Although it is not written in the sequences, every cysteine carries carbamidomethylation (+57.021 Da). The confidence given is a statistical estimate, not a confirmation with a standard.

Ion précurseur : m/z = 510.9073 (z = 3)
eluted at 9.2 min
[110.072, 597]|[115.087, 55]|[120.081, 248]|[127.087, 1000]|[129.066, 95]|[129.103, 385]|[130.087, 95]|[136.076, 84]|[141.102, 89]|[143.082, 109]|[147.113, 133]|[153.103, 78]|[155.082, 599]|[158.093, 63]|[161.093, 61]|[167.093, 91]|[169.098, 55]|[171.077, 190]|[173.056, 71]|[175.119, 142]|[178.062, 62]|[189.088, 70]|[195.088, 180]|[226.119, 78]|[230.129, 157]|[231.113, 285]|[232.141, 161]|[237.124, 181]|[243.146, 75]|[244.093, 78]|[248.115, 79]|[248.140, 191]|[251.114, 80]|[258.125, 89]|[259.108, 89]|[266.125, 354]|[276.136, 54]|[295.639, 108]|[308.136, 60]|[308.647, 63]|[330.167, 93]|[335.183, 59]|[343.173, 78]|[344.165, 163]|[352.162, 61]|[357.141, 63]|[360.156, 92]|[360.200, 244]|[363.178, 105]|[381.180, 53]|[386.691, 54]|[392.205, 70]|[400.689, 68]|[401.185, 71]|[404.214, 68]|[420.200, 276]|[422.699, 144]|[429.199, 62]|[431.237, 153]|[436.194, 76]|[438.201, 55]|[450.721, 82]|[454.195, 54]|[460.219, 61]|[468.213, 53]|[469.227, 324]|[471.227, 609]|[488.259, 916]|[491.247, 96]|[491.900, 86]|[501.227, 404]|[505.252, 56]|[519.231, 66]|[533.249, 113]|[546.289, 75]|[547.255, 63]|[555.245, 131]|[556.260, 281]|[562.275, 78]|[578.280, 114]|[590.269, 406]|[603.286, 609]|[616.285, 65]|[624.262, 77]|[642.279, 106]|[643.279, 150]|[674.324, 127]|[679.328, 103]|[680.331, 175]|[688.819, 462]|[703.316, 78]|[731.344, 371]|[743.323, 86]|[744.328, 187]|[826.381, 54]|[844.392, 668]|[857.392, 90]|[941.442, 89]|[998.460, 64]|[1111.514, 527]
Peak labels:
175.119: y1 +R
232.141: y2 +G
360.200: y3 +Q
431.237: y4 +A
488.259: y5 +G
603.286: y6 +D
674.324: y7 +A
731.344: y8 +G
844.392: y9 +P(ox)
422.699: y9++
941.442: y10 +P
471.227: y10++
998.460: y11 +G
1111.514: y12 +P(ox)
556.260: y12++
688.819: y15++ +AGH
491.900: y16+++ +P
155.082: b2 +GP
226.119: b3 +A
420.200: b5 +GH
533.249: b6 +P(ox)
590.269: b7 +G
295.639: b7++
344.165: b8++ +P
400.689: b9++ +P(ox)
857.392: b10 +G
429.199: b10++
158.093: y1-NH3
343.173: y3-NH3
826.381: y9-H2O
547.255: y12-H2O++
258.125: b6-H2O++
127.087: a2
392.205: a5
505.252: a6
562.275: a7
129.066: internal-AG
141.102: internal-PA-CO
143.082: internal-P(ox)G-CO
167.093: internal-GH-CO
169.098: internal-PA
171.077: internal-P(ox)G
173.056: internal-DG
195.088: internal-GH
244.093: internal-GAD
251.114: internal-HP(ox)
266.125: internal-AGH
308.136: internal-GHP(ox)
357.141: internal-P(ox)GAD
363.178: internal-PAGH
381.180: internal-P(ox)GPP(ox)
438.201: internal-P(ox)GPP(ox)G
454.195: internal-PP(ox)GAD
110.072: immonium H
Plausible peptides:
1) GPAGHP(ox)GPP(ox)GADGAQGR - probable
Mods: oxidation on P6 and oxidation on P9 | Calculated monoisotopic mass: 1529.6971 Da | Error: +1.9 ppm | Bonds covered: 15 of 16 | Order not fixed by the main ion series: G4-H5

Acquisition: Species of origin: Homo sapiens. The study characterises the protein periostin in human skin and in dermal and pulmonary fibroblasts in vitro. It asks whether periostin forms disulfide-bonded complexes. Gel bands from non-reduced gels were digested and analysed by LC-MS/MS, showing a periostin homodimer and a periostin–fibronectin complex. Conditions of this sample: material: skin; fraction: lower gel band. Digestion enzyme: trypsin. Which instrument and fragmentation? Orbitrap Eclipse and HCD.